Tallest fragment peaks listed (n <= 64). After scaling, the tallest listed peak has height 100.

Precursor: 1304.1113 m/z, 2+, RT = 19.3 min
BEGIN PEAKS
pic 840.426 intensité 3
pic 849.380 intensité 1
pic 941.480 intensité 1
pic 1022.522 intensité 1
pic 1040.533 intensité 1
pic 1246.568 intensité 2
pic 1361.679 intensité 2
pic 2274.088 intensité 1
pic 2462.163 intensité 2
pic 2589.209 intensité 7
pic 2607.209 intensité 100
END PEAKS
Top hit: [Acetyl]-TQVNQNITVTGYPGDKPVATM[Oxidation]WE
Confidence in the match: 35%
Other possibilities: anything else (prob. 65%)
What each peak is:
BEGIN PEAKS
pic 840.426 intensité 3 b7
pic 849.380 intensité 1 y7
pic 941.480 intensité 1 b8
pic 1022.522 intensité 1 b9-H2O
pic 1040.533 intensité 1 b9
pic 1246.568 intensité 2 y11
pic 1361.679 intensité 2 b12
pic 2274.088 intensité 1 b21
pic 2462.163 intensité 2 ?
pic 2589.209 intensité 7 ?
pic 2607.209 intensité 100 ?
END PEAKS

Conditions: Sample origin: Caenorhabditis elegans. Proteolysis: Glu-C.